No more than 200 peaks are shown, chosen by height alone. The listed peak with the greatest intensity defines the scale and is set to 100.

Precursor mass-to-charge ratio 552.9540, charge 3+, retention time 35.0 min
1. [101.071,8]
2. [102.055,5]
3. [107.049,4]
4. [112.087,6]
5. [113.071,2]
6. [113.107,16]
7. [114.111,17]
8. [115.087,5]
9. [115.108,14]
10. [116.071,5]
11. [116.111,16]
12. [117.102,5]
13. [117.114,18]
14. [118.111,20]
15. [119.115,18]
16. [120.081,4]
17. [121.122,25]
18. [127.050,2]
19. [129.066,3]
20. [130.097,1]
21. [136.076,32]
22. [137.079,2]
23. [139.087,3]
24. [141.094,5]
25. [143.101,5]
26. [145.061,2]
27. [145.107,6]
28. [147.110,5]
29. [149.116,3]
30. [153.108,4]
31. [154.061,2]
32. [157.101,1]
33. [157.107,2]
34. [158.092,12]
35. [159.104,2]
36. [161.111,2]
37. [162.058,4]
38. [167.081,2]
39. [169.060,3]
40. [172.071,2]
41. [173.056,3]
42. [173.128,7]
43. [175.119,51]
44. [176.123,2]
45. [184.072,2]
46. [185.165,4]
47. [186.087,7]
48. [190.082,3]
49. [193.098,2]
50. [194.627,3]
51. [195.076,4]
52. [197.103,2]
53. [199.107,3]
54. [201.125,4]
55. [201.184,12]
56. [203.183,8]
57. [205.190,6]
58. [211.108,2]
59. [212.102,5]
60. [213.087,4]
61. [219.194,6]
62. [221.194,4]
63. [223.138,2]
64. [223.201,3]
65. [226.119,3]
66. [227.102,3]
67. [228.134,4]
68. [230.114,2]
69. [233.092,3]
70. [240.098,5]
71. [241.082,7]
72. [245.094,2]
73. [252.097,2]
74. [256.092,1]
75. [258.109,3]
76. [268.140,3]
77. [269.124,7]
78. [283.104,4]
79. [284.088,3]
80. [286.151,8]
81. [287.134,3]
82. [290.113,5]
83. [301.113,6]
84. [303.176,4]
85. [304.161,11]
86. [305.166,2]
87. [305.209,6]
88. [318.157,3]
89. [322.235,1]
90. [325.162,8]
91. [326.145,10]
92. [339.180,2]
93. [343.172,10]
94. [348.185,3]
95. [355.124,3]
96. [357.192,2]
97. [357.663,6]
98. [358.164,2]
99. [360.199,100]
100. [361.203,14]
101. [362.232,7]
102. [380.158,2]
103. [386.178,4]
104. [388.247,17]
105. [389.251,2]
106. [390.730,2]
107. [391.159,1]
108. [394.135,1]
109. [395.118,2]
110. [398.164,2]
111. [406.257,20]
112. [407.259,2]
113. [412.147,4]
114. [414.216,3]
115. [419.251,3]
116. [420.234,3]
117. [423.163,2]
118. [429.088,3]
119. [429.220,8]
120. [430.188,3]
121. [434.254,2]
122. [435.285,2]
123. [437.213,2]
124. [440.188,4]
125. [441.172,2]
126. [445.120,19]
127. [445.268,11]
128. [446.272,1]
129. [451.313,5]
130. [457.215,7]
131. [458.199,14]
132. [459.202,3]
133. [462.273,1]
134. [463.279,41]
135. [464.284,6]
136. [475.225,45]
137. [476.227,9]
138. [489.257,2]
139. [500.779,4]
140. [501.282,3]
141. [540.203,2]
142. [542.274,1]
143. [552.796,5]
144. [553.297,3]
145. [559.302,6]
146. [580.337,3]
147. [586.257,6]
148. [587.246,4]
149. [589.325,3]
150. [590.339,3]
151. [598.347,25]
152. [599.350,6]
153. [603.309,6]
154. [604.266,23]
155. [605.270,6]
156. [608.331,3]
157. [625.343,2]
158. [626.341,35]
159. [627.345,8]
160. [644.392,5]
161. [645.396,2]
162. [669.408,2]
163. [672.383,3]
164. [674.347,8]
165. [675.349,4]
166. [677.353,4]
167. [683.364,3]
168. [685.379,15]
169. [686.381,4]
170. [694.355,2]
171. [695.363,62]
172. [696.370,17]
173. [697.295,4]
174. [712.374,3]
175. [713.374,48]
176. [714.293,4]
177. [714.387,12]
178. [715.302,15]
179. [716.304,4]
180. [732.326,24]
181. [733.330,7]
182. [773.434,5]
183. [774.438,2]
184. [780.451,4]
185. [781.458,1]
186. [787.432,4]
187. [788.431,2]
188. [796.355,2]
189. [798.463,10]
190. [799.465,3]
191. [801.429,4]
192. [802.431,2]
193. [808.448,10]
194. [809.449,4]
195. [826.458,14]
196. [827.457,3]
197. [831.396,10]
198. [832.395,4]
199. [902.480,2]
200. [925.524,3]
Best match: [+304.2054]-TGYSLVQEN[+0.9840]GQR (confidence 99%)
PTMs: an iTRAQ 8-plex tag on the N-terminus and deamidation on N9
Molecular formula: C63[13C]7H113N20[15N]O25
Calculated mass: 1655.8422 Da
Explained intensity: 69%
Bonds covered: 11 of 11
Stretches of unproven order: none
Fragment matches:
ion	m/z
y1	175.119
y2	303.176
y3	360.199
y4	475.225
y5	604.266
y6	732.326
y7	831.396
b1	406.257
b2	463.279
b3	626.341
b4	713.374
b5	826.458
b6	925.524
y1-H2O	157.107
y1-NH3	158.092
y2-NH3	286.151
y3-NH3	343.172
y4-H2O	457.215
y4-NH3	458.199
y5-H2O	586.257
y5-NH3	587.246
y6-NH3	715.302
y6-H2O^2+	357.663
b2-H2O	445.268
b3-H2O	608.331
b4-H2O	695.363
b5-H2O	808.448
a2	435.285
a3	598.347
a4	685.379
a5	798.463
internal-N[+0.9840]G-CO	145.061
internal-N[+0.9840]G	173.056
internal-SL-CO	173.128
internal-GQ	186.087
internal-SL	201.125
internal-VQ	228.134
internal-QE-CO	230.114
internal-QE-H2O	240.098
internal-QE	258.109
internal-N[+0.9840]GQ	301.113
immonium Q	101.071
immonium E	102.055
immonium R-NH3	112.087
immonium Y	136.076
intact tag	305.209
reporter ion	113.107
reporter ion	114.111
reporter ion	115.108
reporter ion	116.111
reporter ion	117.102
reporter ion	117.114
reporter ion	118.111
reporter ion	119.115
reporter ion	121.122
immonium Y M+1	137.079
y1 M+1	176.123
y6-H2O^2+ M+1	358.164
y3 M+1	361.203
b1 M+1	407.259
b2-H2O M+1	446.272
y4-NH3 M+1	459.202
b2 M+1	464.284
y4 M+1	476.227
a3 M+1	599.350
y5 M+1	605.270
b3 M+1	627.345
a4 M+1	686.381
b4-H2O M+1	696.370
b4 M+1	714.387
y6-NH3 M+1	716.304
y6 M+1	733.330
a5 M+1	799.465
b5-H2O M+1	809.449
b5 M+1	827.457
y7 M+1	832.395

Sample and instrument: The sample originates from Rattus rattus. The digest was prepared with trypsin. Setup: LTQ Orbitrap Velos, HCD.